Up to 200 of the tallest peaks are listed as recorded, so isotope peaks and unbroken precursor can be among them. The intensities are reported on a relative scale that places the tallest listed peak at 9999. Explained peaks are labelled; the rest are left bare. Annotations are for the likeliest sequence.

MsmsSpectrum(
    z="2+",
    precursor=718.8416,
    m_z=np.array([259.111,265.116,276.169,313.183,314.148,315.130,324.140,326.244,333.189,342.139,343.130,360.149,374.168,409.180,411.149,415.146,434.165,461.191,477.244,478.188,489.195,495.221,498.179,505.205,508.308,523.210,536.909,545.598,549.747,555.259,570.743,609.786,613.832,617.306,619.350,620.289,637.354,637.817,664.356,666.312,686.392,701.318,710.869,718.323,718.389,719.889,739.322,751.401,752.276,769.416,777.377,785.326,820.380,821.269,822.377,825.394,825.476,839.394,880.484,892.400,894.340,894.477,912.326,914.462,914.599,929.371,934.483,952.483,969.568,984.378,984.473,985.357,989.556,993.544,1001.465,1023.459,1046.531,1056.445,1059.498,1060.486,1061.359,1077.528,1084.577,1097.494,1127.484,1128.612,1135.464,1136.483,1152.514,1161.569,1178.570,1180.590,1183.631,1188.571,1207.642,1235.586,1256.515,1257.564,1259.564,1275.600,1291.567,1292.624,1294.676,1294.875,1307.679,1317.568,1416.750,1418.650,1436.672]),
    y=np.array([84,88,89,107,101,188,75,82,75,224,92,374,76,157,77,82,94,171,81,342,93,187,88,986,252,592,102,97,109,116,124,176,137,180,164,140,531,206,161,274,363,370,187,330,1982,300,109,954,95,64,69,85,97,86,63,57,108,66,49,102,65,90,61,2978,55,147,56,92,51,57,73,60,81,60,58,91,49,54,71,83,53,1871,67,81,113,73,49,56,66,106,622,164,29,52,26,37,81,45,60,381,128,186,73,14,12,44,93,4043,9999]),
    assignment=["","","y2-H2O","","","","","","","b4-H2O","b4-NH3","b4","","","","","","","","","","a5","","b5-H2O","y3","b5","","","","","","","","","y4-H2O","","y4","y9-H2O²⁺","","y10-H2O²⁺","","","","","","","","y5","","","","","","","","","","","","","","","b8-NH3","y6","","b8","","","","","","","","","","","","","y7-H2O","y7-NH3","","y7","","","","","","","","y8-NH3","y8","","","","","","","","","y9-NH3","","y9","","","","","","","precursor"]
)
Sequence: SGNTYYNEK(+86.04)FK [90%]
Elemental formula: C65H93N15O22; Explained intensity: 60%; Bond coverage: 7 of 10; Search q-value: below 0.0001; Measured neutral mass: 1435.669 Da

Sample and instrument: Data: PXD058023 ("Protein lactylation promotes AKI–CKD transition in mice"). Organism of origin: Mus musculus. The sample: material: kidney. Digestion of the proteins employed trypsin. These spectra were measured on timsTOF Pro. Fragment peaks have been charge-reduced to 1+ wherever their charge could be determined.